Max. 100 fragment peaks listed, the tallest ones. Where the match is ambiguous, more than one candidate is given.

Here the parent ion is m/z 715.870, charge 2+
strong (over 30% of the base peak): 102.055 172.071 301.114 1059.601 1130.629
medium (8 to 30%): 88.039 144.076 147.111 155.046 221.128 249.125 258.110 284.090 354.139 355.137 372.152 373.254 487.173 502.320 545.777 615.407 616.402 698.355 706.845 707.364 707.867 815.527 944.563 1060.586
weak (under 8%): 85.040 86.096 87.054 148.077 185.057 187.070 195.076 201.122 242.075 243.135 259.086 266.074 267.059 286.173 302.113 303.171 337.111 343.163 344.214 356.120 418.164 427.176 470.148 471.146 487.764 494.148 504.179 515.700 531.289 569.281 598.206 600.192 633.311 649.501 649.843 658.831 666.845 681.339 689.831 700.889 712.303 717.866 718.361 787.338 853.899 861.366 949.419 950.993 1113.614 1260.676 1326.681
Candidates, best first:
* NGEADETVLELIK (confident, 99%)
Modifications: none | Theoretical neutral mass: 1429.7300 Da | Bonds covered: 8 of 12 | Protein's organism: Methylotuvimicrobium alcaliphilum | Observed mass: 1429.725 Da | Order not shown by the fragments: N1-G2, T7-V8, E10-I12
Annotated peaks: 147.111 y1; 502.320 y4; 615.407 y5; 815.527 y7; 944.563 y8; 1059.601 y9; 1130.629 y10; 172.071 b2; 301.114 b3; 372.152 b4; 487.173 b5; 1113.614 y10-NH3; 649.843 y12-H2O++; 155.046 b2-NH3; 284.090 b3-NH3; 354.139 b4-H2O; 470.148 b5-NH3; 598.206 b6-H2O; 87.054 a1; 144.076 a2; 707.364 precursor-NH3++; 187.070 internal GE; 201.122 internal TV; 243.135 internal LE; 258.110 internal GEA; 86.096 immonium L/I; 88.039 immonium D; 102.055 immonium E

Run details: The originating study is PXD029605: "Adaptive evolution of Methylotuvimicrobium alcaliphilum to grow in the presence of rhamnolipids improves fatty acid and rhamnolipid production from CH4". The sample originates from Methylotuvimicrobium alcaliphilum 20Z. The study asks how a Methylotuvimicrobium alcaliphilum strain adapted by laboratory evolution to tolerate rhamnolipids differs from its parent when grown on methane without rhamnolipids. The wild-type and adapted (DASS) strains were grown in triplicate in Pi medium under methane–air, and cells were harvested at 24 and 48 h for whole-proteome analysis. Proteomic results were combined with metabolite and fatty acid measurements. Recorded for this sample: material: cells; medium: Pi medium with methane. Cleaved with trypsin. Measurements were performed with 6550 iFunnel Q-TOF LC/MS as the instrument.